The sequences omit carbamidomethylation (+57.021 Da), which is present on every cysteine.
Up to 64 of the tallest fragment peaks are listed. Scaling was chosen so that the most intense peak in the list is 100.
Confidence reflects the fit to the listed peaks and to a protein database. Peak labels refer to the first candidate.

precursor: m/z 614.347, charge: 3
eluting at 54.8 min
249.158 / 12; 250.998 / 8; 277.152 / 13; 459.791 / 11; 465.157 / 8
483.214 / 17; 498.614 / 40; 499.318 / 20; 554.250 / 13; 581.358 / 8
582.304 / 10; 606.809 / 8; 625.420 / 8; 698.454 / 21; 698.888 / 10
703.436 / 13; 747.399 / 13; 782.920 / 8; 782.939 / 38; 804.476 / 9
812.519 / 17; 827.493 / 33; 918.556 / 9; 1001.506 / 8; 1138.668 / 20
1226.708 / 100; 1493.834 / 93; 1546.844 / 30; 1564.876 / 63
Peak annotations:
mz,ion
499.318,y5
698.454,y7 +AK
827.493,y8 +E
698.888,y13^2+
1493.834,y14 +P
498.614,y14^3+
1564.876,y15 +A
782.939,y15^2+
277.152,b2 +LY
1546.844,y15-H2O
747.399,b14-NH3^2+
249.158,a2
483.214,int. PEQQ
Peptide matches: {"LYAPEQQALEAKPALAK": "fairly high, 90%"}
Modified residues: none; Chemical formula: C84H137N21O25; Monoisotopic mass: 1840.0094 Da; Share of listed intensity explained: 61%; Bonds covered: 6 of 16; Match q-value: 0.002; Residues whose order the peaks leave open: L1-Y2, E5-L9, A11-K12, P13-K17

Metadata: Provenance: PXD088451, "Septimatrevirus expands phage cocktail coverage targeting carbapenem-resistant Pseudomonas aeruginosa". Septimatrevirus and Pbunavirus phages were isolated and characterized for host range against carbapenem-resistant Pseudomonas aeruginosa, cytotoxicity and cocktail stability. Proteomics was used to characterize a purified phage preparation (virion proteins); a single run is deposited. Proteins extracted in SDT buffer at 95°C, FASP digestion with trypsin, peptides extracted with formic acid/acetonitrile into PEG-preloaded vials; nanoLC (RSLC, 2-column, 108 min) DDA on timsTOF HT. The digesting enzyme was trypsin. Data were collected on timsTOF HT.